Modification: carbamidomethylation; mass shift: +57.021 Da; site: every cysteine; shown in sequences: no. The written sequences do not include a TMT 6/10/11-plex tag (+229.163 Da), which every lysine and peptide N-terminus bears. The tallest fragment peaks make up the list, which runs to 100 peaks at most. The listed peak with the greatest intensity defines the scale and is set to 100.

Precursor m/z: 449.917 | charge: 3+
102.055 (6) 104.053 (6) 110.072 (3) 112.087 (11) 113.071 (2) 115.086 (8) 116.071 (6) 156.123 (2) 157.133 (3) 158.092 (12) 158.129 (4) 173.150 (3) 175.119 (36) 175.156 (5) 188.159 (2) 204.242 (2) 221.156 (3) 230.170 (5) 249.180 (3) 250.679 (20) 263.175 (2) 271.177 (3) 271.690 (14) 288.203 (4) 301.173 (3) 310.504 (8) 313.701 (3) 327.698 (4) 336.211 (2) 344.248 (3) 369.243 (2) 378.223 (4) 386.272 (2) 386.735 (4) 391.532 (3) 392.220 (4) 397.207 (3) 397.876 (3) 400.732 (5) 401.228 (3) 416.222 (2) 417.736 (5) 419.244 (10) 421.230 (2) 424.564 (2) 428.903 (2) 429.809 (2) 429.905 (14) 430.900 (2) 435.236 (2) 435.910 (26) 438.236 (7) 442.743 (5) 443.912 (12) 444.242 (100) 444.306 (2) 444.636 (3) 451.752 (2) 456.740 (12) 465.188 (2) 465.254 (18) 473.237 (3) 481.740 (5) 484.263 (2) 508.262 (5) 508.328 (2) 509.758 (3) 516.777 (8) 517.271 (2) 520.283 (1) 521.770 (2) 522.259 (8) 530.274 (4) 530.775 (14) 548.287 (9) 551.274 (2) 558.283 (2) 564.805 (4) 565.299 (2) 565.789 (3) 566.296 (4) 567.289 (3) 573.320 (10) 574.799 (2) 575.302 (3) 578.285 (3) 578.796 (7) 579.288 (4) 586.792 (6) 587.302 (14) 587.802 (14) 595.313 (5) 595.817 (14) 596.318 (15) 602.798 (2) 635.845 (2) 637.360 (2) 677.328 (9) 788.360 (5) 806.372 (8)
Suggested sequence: RREEEMLR (very strong, 99%)
Chemical formula: C52[13C]4H99N18[15N]O17S; Monoisotopic mass: 1346.7292 Da; Matched intensity: 50%; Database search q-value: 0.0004; Source protein: Paraspeckle component 1 (PSPC1, Q5ZK88); Protein positions: 357-364; Organism: Gallus gallus; Observed mass: 1346.729 Da
Assignments: p-NH3+++ = 444.242 | y1+ = 175.119 | b5++ = 465.254 | b2++ = 271.690 | b6++ = 530.775 | p-H2O+++ = 443.912 | y1-NH3+ = 158.092 | b5-NH3++ = 456.740 | imm(R-NH3) = 112.087 | y3+ = 419.244 | y4+ = 548.287 | y5+ = 677.328 | y6+ = 806.372 | b6-NH3++ = 522.259 | imm(M) = 104.053 | imm(E) = 102.055 | y6-H2O+ = 788.360 | y7++ = 481.740 | cleaved tag = 230.170 | b4++ = 400.732 | y4-H2O+ = 530.274 | y2+ = 288.203 | b3-NH3++ = 327.698 | b4-NH3++ = 392.220 | y2-NH3+ = 271.177 | b1+ = 386.272 | b6-H2O++ = 521.770 | b3++ = 336.211 | b2-NH3++ = 263.175

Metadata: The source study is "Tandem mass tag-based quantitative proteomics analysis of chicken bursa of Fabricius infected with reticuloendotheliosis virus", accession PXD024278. Origin (species): Gallus gallus. The sample was digested using trypsin. Fragmentation: HCD; instrument: Q Exactive Plus.